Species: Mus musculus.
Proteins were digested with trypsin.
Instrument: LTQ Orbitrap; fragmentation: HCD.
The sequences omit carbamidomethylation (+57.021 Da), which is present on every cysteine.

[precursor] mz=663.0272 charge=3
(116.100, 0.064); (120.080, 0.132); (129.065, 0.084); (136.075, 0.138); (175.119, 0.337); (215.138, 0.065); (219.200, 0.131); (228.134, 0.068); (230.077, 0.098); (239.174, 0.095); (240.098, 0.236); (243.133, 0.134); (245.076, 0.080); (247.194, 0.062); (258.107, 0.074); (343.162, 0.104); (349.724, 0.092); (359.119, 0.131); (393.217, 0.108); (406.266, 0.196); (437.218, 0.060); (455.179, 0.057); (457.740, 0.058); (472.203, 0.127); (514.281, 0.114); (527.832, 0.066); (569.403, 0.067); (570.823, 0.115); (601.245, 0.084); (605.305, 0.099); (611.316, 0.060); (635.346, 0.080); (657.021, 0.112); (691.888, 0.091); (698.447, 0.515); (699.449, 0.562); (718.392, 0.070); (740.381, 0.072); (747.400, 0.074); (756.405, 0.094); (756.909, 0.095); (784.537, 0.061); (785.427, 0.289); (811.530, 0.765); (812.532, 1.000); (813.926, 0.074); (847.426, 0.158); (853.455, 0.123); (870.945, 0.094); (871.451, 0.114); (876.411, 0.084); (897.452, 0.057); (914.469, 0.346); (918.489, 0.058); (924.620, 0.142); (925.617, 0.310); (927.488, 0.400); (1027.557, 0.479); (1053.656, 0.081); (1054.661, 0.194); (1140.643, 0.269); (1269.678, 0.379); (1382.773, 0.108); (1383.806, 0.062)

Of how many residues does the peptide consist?
It contains 16 residues.

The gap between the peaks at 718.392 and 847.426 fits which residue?
The peaks are 129.034 apart, matching glutamate (E) with residue mass 129.043.

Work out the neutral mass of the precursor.
Multiplying (m/z − 1.00728) by 3 gives a neutral mass of 1986.060 Da.

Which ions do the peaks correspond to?
y1 at 175.119, y3 at 437.218, y6 at 785.427, y6 2+ at 393.217, y7 at 914.469, y7 2+ at 457.740, y8 at 1027.557, y8 2+ at 514.281, y9 at 1140.643, y9 2+ at 570.823, y10 at 1269.678, y10 2+ at 635.346, y11 at 1382.773, y11 2+ at 691.888, y12 2+ at 756.405, y13 2+ at 813.926, y14 2+ at 870.945, y15 2+ at 927.488, b2 at 247.194, b5 at 605.305, b6 at 718.392, b7 at 847.426, y7-NH3 at 897.452, y12-H2O 2+ at 747.400, y15-H2O 2+ at 918.489, a2 at 219.200, precursor-H2O 3+ at 657.021, internal EL-CO at 215.138, internal LN at 228.134, internal ND at 230.077, internal EL at 243.133, internal DE at 245.076, internal LND at 343.162, internal NDE at 359.119, internal LNDE at 472.203, immonium F at 120.080, y12 2+ M+1 at 756.909, y14 2+ M+1 at 871.451

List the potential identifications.
(+32.06)-TLNDELEIIEGMK(+32.06)FDR
Probability: 90%